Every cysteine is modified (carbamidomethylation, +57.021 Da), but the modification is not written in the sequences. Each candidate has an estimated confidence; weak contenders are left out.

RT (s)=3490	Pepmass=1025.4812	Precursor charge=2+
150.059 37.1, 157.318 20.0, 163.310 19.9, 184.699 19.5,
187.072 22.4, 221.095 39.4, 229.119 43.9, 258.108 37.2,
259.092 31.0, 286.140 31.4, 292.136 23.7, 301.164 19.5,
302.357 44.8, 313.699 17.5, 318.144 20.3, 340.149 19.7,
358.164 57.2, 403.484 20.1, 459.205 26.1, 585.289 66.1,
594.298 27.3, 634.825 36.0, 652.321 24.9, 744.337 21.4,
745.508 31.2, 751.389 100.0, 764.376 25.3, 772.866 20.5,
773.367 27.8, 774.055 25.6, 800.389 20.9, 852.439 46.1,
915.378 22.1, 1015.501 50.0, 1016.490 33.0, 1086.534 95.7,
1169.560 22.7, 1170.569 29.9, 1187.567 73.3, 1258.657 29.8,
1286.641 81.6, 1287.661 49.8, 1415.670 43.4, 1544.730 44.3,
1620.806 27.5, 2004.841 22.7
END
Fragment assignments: 150.06 -> y1, 221.10 -> y2, 292.14 -> y3, 301.16 -> b3, 652.32 -> b6, 751.39 -> b7, 852.44 -> b8, 1015.50 -> b9, 1086.53 -> b10, 1187.57 -> b11, 594.30 -> b11++, 1286.64 -> b12, 1415.67 -> b13, 1544.73 -> b14, 772.87 -> b14++, 1169.56 -> b11-H2O, 1170.57 -> b11-NH3, 585.29 -> b11-H2O++, 634.83 -> b12-H2O++, 1258.66 -> a12, 1016.49 -> precursor-H2O++, 187.07 -> int. DA, 229.12 -> int. VE, 258.11 -> int. DAA, 259.09 -> int. EE, 286.14 -> int. VDA, 340.15 -> int. VEE-H2O, 358.16 -> int. VEE, 459.21 -> int. TVEE, 773.37 -> b14++ M+1
Best hit: SRGFGFVTYATVEEVDAAM
Assignment confidence: almost certain, 99%
Runners-up: none
Modified residues: none
Monoisotopic mass: 2048.9513 Da
Error: -1.7 ppm
Share of listed intensity explained: 75%
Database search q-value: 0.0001
Precursor neutral mass: 2048.948 Da
Peptide ends: one end was not made by the enzyme
Order not fixed by the main ion series: S1-G3, F4-F6, V15-D16

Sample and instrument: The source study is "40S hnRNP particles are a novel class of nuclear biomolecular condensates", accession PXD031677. The sample was taken from Homo sapiens. The digest was prepared with trypsin.